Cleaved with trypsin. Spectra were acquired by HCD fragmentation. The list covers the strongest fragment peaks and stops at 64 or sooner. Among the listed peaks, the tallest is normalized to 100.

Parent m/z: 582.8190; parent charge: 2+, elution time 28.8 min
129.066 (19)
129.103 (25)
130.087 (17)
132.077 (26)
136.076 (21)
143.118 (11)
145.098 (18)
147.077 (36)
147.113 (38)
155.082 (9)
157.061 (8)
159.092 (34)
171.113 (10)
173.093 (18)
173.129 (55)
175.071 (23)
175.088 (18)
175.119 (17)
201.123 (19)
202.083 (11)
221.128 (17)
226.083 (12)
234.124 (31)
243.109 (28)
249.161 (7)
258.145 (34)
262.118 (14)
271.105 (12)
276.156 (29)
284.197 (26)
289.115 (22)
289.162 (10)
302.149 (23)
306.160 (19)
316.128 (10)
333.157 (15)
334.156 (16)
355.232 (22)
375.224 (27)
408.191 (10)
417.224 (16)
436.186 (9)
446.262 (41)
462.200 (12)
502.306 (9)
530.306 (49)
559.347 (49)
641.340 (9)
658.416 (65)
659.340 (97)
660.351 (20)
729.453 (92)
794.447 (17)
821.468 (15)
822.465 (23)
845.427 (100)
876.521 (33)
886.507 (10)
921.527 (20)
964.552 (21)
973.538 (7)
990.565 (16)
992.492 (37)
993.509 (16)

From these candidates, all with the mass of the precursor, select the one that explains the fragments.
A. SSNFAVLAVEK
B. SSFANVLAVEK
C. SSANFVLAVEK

Answer: A

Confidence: 99%
Fragment assignments: {"y1-H2O": 129.10, "y1-NH3": 130.09, "a2": 147.08, "y1": 147.11, "b2-H2O": 157.06, "b2": 175.07, "y2-H2O": 258.15, "b3-H2O": 271.11, "y2": 276.16, "internal AVL": 284.20, "b3": 289.12, "internal NFA": 333.16, "internal AVLA": 355.23, "y3": 375.22, "a4": 408.19, "b4": 436.19, "y4": 446.26, "y5": 559.35, "y6": 658.42, "y7": 729.45, "y8": 876.52, "y9-NH3": 973.54, "y9": 990.57}